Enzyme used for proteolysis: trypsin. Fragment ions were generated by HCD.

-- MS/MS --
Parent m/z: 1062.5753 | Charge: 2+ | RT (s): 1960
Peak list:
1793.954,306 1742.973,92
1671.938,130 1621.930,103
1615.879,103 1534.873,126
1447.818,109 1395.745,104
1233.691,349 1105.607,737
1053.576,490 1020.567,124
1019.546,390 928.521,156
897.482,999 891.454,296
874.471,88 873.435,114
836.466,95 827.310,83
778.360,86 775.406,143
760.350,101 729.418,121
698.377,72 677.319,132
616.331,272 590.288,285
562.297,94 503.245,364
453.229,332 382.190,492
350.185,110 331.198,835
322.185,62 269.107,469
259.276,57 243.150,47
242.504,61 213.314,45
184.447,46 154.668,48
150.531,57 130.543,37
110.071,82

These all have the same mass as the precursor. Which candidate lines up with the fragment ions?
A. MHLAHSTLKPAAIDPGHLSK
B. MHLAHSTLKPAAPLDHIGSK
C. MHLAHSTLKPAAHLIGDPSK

C, which is MHLAHSTLKPAAHLIGDPSK. Matched fragment ions of the b and y series: 16 for A, 16 for B and 25 for C.

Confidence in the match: 0.99
Fragment assignments: 331.198 is y3, 503.245 is y5, 616.331 is y6, 729.418 is y7, 1105.607 is y11, 1233.691 is y12, 1447.818 is y14, 1534.873 is y15, 1671.938 is y16, 836.466 is y16^2+, 1742.973 is y17, 928.521 is y18^2+, 269.107 is b2, 382.190 is b3, 453.229 is b4, 590.288 is b5, 677.319 is b6, 778.360 is b7, 891.454 is b8, 1019.546 is b9, 1395.745 is b13, 698.377 is b13^2+, 1621.930 is b15, 1793.954 is b17, 897.482 is b17^2+, 760.350 is b7-18, 873.435 is b8-18, 562.297 is a5, 1053.576 is prec-18^2+, 110.071 is immonium H